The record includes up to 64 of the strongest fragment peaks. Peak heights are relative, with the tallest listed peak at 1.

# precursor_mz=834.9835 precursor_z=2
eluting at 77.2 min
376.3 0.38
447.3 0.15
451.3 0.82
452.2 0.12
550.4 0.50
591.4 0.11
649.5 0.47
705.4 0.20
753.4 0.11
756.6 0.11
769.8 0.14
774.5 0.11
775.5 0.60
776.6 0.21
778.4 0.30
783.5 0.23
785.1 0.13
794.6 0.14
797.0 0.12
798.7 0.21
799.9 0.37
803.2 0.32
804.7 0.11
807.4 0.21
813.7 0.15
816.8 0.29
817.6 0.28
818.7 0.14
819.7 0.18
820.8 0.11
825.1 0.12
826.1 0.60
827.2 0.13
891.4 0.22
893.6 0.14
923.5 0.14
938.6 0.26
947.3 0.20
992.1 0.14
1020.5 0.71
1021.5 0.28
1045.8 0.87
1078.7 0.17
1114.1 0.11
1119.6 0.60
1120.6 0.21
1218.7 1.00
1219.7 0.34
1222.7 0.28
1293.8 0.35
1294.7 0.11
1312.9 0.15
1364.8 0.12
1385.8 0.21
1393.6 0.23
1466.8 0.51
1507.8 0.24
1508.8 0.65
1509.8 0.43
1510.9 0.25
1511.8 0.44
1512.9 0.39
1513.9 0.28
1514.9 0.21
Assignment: (tmtpro)-AAGSGGWEVVK(tmtpro), probability 99%
PTMs: a TMTpro tag on the N-terminus and a TMTpro tag on K11
Calculated mass: 1667.9492 Da
Error: +1.9 ppm
Species: Rattus norvegicus
Precursor neutral mass: 1667.952 Da
Stretches of unproven order: G3-S4
Fragment annotation:
* 1218.7 = b(10)
* 451.3 = y(1)
* 1020.5 = b(8)
* 1119.6 = b(9)
* 826.1 = p-18^2
* 550.4 = y(2)
* 649.5 = y(3)
* 376.3 = b(1)
* 1293.8 = y(10)
* 1219.7 = b(10) 13C
* 778.4 = y(4)
* 1222.7 = y(9)
* 891.4 = b(7)
* 1120.6 = b(9) 13C
* 705.4 = b(6)
* 1078.7 = y(7)
* 447.3 = b(2)
* 452.2 = y(1) 13C
* 1294.7 = y(10) 13C
* 591.4 = b(4)

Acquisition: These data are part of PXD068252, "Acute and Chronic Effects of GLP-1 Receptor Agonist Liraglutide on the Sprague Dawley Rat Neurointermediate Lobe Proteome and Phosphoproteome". The specimen is from Rattus norvegicus. The sample: material: neurointermediate lobe of pituitary; strain: Sprague Dawley; fraction: 10. The protein sample was treated with trypsin for digestion. Fragmentation by CID; spectra measured on Orbitrap Fusion Lumos. Fragment masses are of low resolution, good to about 0.5 m/z.